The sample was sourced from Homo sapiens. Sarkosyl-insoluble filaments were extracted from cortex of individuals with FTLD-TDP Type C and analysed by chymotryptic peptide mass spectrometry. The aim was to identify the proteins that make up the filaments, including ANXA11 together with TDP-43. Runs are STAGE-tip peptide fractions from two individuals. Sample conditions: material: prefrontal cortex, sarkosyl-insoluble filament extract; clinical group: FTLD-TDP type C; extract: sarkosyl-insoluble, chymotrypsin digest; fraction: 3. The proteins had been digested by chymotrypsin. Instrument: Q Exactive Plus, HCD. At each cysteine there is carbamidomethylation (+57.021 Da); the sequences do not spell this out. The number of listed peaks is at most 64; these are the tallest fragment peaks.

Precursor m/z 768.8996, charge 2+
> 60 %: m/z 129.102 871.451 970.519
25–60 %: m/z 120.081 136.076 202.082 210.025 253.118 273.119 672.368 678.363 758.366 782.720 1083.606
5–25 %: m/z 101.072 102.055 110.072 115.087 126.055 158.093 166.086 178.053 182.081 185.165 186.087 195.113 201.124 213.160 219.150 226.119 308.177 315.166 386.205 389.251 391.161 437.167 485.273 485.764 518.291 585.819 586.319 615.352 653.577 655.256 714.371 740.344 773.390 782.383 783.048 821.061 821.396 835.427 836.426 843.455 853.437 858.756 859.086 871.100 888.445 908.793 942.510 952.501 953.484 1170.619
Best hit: KVQETGDIVISNAY (confident, 99%)
PTMs: none
Calculated monoisotopic mass: 1535.7831 Da
Mass error: +1.0 ppm
Explained intensity: 43%
Organism: Homo sapiens
Measured neutral mass: 1535.785 Da
Residues whose order the peaks leave open: K1-E4, G6-D7
Ions assigned: imm. Q = 101.07, imm. E = 102.06, imm. Y = 136.08, y1 = 182.08, y2 = 253.12, internal SNA = 273.12, internal ISN = 315.17, internal ISNA = 386.21, y4-17 = 437.17, b4 = 485.27, b9^2 = 485.76, b11^2 = 585.82, b5 = 586.32, b13^2 = 678.36, b7 = 758.37, a8 = 843.46, b8-18 = 853.44, b8 = 871.45, b9-18 = 952.50, b9-17 = 953.48, b9 = 970.52, b10 = 1083.61